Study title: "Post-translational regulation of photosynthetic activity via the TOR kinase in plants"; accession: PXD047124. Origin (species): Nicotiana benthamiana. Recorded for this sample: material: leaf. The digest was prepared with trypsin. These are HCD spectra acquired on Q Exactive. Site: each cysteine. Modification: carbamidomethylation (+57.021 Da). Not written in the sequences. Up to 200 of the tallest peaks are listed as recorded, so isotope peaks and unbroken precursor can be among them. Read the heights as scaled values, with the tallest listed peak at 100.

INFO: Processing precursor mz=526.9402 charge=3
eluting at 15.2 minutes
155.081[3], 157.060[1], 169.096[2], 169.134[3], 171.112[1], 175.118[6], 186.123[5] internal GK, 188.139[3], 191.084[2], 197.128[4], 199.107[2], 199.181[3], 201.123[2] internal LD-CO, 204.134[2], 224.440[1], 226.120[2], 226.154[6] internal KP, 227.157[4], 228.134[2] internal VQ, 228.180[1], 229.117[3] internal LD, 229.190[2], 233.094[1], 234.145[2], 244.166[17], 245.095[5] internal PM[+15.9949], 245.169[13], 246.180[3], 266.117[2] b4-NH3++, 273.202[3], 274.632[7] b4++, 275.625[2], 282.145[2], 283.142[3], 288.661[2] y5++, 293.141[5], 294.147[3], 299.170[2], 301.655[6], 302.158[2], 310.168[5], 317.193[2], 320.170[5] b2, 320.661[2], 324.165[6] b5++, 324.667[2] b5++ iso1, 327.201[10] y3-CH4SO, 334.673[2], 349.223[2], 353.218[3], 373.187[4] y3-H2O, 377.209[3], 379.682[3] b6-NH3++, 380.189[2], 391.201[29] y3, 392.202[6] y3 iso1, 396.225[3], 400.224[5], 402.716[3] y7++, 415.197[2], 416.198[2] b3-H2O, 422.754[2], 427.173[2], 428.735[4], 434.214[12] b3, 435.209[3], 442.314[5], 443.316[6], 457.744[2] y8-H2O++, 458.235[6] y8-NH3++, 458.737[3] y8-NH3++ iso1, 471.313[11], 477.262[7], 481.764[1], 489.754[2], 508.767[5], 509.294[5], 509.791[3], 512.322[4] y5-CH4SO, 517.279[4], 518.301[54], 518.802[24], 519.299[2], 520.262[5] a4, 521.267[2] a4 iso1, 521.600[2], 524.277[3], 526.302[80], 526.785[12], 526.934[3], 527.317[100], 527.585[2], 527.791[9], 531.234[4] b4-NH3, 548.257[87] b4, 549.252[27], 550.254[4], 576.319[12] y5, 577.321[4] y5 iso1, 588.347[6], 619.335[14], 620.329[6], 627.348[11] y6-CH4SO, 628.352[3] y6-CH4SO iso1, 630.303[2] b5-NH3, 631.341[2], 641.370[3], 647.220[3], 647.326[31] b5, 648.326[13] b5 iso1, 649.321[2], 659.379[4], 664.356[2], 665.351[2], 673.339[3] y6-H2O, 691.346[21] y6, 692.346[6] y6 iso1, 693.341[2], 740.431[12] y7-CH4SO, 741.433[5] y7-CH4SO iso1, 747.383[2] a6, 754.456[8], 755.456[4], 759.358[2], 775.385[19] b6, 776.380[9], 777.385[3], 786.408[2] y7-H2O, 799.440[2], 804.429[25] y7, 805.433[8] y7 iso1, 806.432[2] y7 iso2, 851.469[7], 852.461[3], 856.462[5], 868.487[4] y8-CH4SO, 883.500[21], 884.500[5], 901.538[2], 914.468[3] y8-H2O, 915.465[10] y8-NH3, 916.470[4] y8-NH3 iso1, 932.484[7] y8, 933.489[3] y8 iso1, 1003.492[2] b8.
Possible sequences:
#1 RYNNVQLDGKPM[+15.9949]K [secure, 98%]
Modified residues: oxidation on M12
Explained intensity: 41%
Observed mass: 1577.799 Da
Residues whose order the peaks leave open: R1-Y2, G9-K10, P11-K13